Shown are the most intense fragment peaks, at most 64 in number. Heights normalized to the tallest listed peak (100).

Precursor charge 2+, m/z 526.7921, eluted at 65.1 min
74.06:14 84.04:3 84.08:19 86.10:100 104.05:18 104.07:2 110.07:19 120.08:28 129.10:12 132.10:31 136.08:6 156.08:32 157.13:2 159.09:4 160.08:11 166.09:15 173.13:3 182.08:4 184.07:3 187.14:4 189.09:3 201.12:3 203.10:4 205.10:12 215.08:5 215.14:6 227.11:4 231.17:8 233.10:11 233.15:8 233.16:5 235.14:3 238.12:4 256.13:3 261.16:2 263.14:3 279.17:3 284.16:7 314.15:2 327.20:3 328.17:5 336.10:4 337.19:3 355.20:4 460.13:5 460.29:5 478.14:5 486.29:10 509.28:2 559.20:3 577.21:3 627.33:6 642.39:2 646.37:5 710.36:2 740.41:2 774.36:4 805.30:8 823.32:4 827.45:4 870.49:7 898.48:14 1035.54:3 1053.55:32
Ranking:
1. KAFIWSSTL (50%)
2. KAFLWSSTL (50%)
Leucine and isoleucine cannot be told apart here.
Interpreted peaks (first sequence):
74.06 14 immonium T
84.04 3 unknown
84.08 19 immonium K-NH3
86.10 100 immonium L/I
104.05 18 unknown
104.07 2 unknown
110.07 19 unknown
120.08 28 immonium F
129.10 12 unknown
132.10 31 y1+
136.08 6 unknown
156.08 32 unknown
157.13 2 unknown
159.09 4 immonium W
160.08 11 unknown
166.09 15 unknown
173.13 3 unknown
182.08 4 unknown
184.07 3 unknown
187.14 4 unknown
189.09 3 unknown
201.12 3 unknown
203.10 4 unknown
205.10 12 unknown
215.08 5 unknown
215.14 6 y2-H2O+
227.11 4 unknown
231.17 8 unknown
233.10 11 unknown
233.15 8 y2+
233.16 5 unknown
235.14 3 unknown
238.12 4 unknown
256.13 3 unknown
261.16 2 unknown
263.14 3 unknown
279.17 3 unknown
284.16 7 unknown
314.15 2 unknown
327.20 3 unknown
328.17 5 unknown
336.10 4 unknown
337.19 3 unknown
355.20 4 unknown
460.13 5 unknown
460.29 5 b4+
478.14 5 unknown
486.29 10 unknown
509.28 2 unknown
559.20 3 unknown
577.21 3 unknown
627.33 6 unknown
642.39 2 unknown
646.37 5 b5+
710.36 2 unknown
740.41 2 unknown
774.36 4 unknown
805.30 8 unknown
823.32 4 unknown
827.45 4 unknown
870.49 7 unknown
898.48 14 unknown
1035.54 3 unknown
1053.55 32 unknown

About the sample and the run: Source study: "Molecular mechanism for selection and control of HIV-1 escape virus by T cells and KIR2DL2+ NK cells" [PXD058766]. Species in the dataset: Homo sapiens and Human immunodeficiency virus 1. Conditions of this sample: strain: CD4.221-C*12:02; material: B lymphoblastoid cells; treatment: HIV-1 NL4-3 PolV472A infection; genotype: virus Pol V472A mutant; time: 3 days post infection; extract: HLA class I peptides (W6/32 immunoprecipitation); fraction: even fraction pool. No protease step here; the peptides were measured undigested. Instrument of acquisition: Q Exactive HF.